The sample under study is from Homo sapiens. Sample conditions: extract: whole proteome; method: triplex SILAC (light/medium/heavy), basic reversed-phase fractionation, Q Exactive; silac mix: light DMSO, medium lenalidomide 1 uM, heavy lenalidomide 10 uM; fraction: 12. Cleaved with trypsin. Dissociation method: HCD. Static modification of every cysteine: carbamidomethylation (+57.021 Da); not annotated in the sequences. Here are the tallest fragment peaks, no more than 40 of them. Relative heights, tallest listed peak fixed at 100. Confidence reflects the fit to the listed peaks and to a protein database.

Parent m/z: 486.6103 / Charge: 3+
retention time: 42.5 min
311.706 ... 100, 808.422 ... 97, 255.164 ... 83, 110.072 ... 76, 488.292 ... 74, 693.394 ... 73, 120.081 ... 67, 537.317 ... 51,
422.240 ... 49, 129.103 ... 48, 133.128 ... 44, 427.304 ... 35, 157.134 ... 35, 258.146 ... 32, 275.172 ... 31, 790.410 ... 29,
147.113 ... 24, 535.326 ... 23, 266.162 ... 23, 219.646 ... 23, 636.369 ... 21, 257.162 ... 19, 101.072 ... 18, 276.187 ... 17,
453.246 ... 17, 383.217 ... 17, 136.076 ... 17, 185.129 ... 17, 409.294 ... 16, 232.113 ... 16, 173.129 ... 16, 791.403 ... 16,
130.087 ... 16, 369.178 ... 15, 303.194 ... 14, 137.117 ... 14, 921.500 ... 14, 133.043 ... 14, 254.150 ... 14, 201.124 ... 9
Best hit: HKTVALDGTLFQK
Match confidence: very high
Modifications: none; Chemical formula: C66H108N18O19; Share of listed intensity explained: 63%; Source protein: Structural maintenance of chromosomes protein 1A (SMC1A, Q14683); Residues whose order the peaks leave open: H1-K2, T3-A5
Fragment ions: 101.072 imm(Q), 110.072 imm(H), 120.081 imm(F), 129.103 y1-18, 130.087 y1-17, 147.113 y1, 157.134 internal AL-28, 173.129 internal TV-28, 185.129 internal AL, 201.124 internal TV, 257.162 y2-18, 258.146 y2-17, 266.162 b2, 275.172 y2, 383.217 b7(2+), 422.240 y3, 453.246 b9-18(2+), 535.326 y4, 537.317 b5, 636.369 y5, 693.394 y6, 790.410 y7-18, 791.403 y7-17, 808.422 y7, 921.500 y8